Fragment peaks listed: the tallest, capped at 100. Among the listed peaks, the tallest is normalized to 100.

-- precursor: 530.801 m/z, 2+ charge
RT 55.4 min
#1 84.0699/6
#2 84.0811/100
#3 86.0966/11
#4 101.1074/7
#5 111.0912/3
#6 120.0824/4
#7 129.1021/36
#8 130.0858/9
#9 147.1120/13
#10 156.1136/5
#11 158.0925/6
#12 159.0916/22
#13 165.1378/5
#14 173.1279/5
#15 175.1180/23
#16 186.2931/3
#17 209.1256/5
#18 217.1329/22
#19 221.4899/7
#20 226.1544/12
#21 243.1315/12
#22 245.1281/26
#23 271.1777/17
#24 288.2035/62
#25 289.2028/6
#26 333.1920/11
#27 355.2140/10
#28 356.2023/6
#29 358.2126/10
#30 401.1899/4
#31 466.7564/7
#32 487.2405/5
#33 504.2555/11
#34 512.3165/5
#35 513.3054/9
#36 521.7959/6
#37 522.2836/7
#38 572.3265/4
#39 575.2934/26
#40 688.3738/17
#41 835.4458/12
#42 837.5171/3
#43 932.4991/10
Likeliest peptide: KPFIAGNWK (very high)
Molecular formula: C52H77N13O11
Monoisotopic mass: 1059.5866 Da
Intensity explained: 59%
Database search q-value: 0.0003
From protein: Triosephosphate isomerase (tpiA, Q04JH4)
Location: 4-12
Species: Streptococcus pneumoniae
Measured neutral mass: 1059.587 Da
Residues the ladder does not order: G6-N7
Peaks accounted for: 147.1120 [y(1)+] | 333.1920 [y(2)+] | 504.2555 [y(4)+] | 575.2934 [y(5)+] | 688.3738 [y(6)+] | 835.4458 [y(7)+] | 932.4991 [y(8)+] | 466.7564 [y(8)++] | 226.1544 [b(2)+] | 129.1021 [y(1)-H2O+] | 130.0858 [y(1)-NH3+] | 209.1256 [b(2)-NH3+] | 355.2140 [b(3)-H2O+] | 101.1074 [a(1)+] | 521.7959 [parent-H2O++] | 522.2836 [parent-NH3++] | 358.2126 [internal-PFI] | 84.0811 [K-NH3 immonium] | 86.0966 [L/I immonium] | 120.0824 [F immonium] | 159.0916 [W immonium]

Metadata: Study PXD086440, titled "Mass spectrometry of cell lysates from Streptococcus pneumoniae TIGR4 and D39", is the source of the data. Organisms in this study: Streptococcus pneumoniae TIGR4 and Streptococcus pneumoniae D39. Cleavage enzyme: trypsin. Note that the data were acquired on Q Exactive HF with HCD fragmentation.